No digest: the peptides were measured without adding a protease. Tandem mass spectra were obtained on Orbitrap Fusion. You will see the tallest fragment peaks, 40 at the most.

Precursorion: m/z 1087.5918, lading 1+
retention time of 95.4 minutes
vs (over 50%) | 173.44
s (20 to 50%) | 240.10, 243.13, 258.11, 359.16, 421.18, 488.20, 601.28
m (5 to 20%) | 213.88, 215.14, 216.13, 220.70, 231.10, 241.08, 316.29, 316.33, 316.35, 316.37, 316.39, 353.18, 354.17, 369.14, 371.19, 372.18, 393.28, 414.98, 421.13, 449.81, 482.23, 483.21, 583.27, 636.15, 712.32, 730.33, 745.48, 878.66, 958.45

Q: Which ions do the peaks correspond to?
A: b2 231.10, internal-ELE-H2O 354.17, b3 359.16, internal-QEL 371.19, internal-ELE 372.18, b4 488.20, b5-H2O 583.27, b5 601.28, b6-H2O 712.32, b6 730.33

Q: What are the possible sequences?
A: TEQELELLI
Probability: 90%
Could also be: EQLTEELLI 5%
More than one peptide fits the precursor and some of the fragments.

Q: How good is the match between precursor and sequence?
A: Since the calculated m/z is 1087.5881, the error works out to +3.4 ppm.

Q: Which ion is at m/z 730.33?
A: m/z 730.33 is b6: the first 6 residues (TEQELE), charge 1+.